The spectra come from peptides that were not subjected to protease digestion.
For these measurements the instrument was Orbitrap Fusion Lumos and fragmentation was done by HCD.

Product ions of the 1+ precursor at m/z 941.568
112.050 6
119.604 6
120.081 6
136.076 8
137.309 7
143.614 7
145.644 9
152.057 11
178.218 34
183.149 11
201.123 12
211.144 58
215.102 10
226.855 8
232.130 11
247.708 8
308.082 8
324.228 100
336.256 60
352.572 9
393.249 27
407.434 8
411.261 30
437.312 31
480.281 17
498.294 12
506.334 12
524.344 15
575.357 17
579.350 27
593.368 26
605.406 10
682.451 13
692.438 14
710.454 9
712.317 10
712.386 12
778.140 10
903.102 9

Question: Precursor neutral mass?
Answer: 940.561 Da, the result of (m/z minus 1.00728) times 1.

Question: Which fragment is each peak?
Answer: y2 +NV (232.130), b2 +IP (211.144), b3 +L (324.228), b4 +L (437.312), b5 +S (524.344), b5-H2O (506.334), b6-H2O (593.368), b7-H2O (692.438), a2 (183.149), int LS (201.123), int PLLS (411.261), int PLLSS (498.294)

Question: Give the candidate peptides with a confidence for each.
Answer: IPLLSSVNV
Reliability: 99%
Other possibilities: none

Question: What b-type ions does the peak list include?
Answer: b2, b3, b4 and b5.